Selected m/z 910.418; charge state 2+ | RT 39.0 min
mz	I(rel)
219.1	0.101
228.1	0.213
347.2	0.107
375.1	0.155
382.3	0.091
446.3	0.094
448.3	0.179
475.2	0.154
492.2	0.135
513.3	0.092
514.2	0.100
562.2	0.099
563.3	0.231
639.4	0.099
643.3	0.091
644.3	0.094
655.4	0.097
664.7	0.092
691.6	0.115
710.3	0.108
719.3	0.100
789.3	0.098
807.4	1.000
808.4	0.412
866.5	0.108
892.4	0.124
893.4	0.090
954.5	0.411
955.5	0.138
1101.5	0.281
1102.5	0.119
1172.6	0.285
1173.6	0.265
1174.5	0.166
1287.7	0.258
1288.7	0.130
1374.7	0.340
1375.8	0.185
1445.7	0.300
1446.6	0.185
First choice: GAVM[Oxidation]ASDAFFPFDDSVK
Conf.: 99%
Close rivals: none
Chemical formula: C82H118N18O27S
Matched intensity: 78%
Bonds covered: 11 of 16
Neutral mass: 1818.821 Da
Assigned peaks: 448.3 y4+ | 563.3 y5+ | 710.3 y6+ | 807.4 y7+ | 954.5 y8+ | 1101.5 y9+ | 1172.6 y10+ | 1287.7 y11+ | 644.3 y11++ | 1374.7 y12+ | 1445.7 y13+ | 228.1 b3+ | 375.1 b4+ | 446.3 b5+ | 719.3 b8+ | 866.5 b9+ | 789.3 y7-H2O+ | 347.2 a4+ | 808.4 y7+ isotope | 955.5 y8+ isotope | 1102.5 y9+ isotope | 1173.6 y10+ isotope | 1288.7 y11+ isotope | 1375.8 y12+ isotope | 1446.6 y13+ isotope

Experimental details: Recorded for this sample: organism: enrichment culture (Acetobacterium wieringae and Comamonas sp.); material: cells; medium: H2/bicarbonate minimal medium; treatment: isoprene; time: 10 days. Digest: trypsin. Instrument used: Orbitrap Fusion Lumos. Fragmentation used: HCD. The fragment scans are low resolution (about ±0.5 m/z).